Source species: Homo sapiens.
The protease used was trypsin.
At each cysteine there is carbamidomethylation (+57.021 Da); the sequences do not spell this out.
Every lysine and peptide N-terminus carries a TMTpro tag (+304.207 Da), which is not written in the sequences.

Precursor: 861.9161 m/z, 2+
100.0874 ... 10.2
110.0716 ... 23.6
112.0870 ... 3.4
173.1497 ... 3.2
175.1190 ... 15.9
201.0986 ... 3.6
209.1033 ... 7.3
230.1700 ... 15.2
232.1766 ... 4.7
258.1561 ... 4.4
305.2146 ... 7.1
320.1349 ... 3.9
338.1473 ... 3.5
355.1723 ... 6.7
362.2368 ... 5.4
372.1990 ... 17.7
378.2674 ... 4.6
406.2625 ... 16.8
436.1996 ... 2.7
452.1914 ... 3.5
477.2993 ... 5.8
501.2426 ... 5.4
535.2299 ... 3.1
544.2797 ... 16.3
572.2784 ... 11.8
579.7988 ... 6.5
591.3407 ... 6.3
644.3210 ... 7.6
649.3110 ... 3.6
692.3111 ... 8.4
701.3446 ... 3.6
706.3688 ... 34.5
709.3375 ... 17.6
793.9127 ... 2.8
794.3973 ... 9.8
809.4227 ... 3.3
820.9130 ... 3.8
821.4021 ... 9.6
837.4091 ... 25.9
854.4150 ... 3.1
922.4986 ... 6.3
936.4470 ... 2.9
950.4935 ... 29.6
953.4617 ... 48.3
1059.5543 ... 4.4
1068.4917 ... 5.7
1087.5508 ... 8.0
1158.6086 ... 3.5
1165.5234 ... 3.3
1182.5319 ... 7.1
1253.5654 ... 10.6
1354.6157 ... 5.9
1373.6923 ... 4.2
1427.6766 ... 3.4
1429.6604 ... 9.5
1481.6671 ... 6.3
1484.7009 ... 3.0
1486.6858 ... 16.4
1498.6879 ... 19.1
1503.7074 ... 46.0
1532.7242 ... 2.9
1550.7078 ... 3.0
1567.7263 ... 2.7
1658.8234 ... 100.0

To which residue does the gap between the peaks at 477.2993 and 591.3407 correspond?
Gap of 114.0414 observed, consistent with residue mass 114.0429 for asparagine (N).

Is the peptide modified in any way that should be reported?
Yes; oxidation on M11.

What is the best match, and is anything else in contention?
TANDMIHAENM(ox)R (prob. 99%)

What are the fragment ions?
m/z 110.07: imm H
m/z 112.09: imm R-NH3
m/z 175.12: y1
m/z 258.16: y2-CH4SO
m/z 305.21: cleaved tag
m/z 320.13: int HAE-H2O
m/z 338.15: int HAE
m/z 372.20: y3-CH4SO
m/z 378.27: a1
m/z 406.26: b1
m/z 436.20: y3
m/z 452.19: int HAEN
m/z 477.30: b2
m/z 501.24: y4-CH4SO
m/z 544.28: b7^2
m/z 572.28: y5-CH4SO
m/z 579.80: b8^2
m/z 591.34: b3
m/z 644.32: b9^2
m/z 701.34: b10^2
m/z 706.37: b4
m/z 709.34: y6-CH4SO
m/z 837.41: b5
m/z 922.50: a6
m/z 950.49: b6
m/z 953.46: y8-CH4SO
m/z 1059.55: a7
m/z 1068.49: y9-CH4SO
m/z 1087.55: b7
m/z 1182.53: y10-CH4SO
m/z 1253.57: y11-CH4SO

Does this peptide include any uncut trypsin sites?
Missed sites: 0.